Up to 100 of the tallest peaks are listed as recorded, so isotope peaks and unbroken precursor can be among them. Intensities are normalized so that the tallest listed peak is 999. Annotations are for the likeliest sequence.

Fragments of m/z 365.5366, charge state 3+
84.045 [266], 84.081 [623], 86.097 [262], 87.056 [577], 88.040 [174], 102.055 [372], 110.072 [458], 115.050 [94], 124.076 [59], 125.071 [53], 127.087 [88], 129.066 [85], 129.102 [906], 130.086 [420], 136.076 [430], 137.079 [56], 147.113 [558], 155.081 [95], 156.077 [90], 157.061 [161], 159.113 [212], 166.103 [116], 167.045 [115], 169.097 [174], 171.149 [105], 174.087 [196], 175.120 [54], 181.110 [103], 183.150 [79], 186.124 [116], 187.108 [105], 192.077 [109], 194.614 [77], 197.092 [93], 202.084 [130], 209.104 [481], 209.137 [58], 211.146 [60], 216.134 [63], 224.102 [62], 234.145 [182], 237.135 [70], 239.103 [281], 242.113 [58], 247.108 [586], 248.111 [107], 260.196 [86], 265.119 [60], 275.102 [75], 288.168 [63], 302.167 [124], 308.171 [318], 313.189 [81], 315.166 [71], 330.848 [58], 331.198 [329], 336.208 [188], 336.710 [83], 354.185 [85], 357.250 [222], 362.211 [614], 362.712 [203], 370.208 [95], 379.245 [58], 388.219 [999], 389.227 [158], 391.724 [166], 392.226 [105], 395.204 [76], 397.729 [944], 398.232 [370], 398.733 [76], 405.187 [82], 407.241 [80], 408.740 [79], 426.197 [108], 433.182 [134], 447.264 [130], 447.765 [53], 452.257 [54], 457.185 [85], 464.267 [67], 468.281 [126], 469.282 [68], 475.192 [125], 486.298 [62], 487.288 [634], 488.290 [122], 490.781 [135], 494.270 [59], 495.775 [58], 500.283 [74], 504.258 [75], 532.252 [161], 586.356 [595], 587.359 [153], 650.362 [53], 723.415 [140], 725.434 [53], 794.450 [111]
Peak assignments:
  84.081 immonium K-NH3
  87.056 a1
  110.072 immonium H
  127.087 int(GP-CO)
  129.102 y1-H2O
  130.086 y1-NH3
  147.113 y1
  155.081 int(GP)
  159.113 int(SV-CO)
  166.103 y3^2
  169.097 int(SV-H2O)
  174.087 a2
  181.110 int(AH-CO)
  187.108 int(SV)
  194.614 y4^2
  202.084 b2
  209.104 int(AH)
  216.134 y2-H2O
  224.102 int(GPS-H2O)
  234.145 y2
  237.135 int(HV)
  242.113 int(GPS)
  308.171 int(VAH)
  313.189 y3-H2O
  331.198 y3
  362.211 y7^2
  362.712 y7^2 13C
  370.208 y4-H2O
  388.219 y4
  395.204 int(SVAH)
  397.729 y8^2
  398.232 y8^2 13C
  398.733 y8^2 13C2
  407.241 int(VAHV)
  447.264 y9^2
  447.765 y9^2 13C
  487.288 y5
  488.290 y5 13C
  490.781 y10^2
  586.356 y6
  587.359 y6 13C
  723.415 y7
  794.450 y8
Proposed sequence: NSVAHVVGPSK
ID confidence: 0.99
Modified residues: none | Chemical formula: C47H79N15O15 | Theoretical neutral mass: 1093.5880 Da | Error: -0.0 ppm | Matched intensity: 63% | Bonds covered: 10 of 10 | From protein: Organic solvent tolerance-like N-terminal domain-containing protein (PBR_2814, D8DZV3) | Position in protein: 193-203 | Protein's organism: Segatella baroniae

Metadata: Organism(s): Segatella baroniae B14. The sample: strain: B14; material: cells; medium: M2-B. Enzyme: trypsin. Run on Q Exactive HF, fragmented with HCD.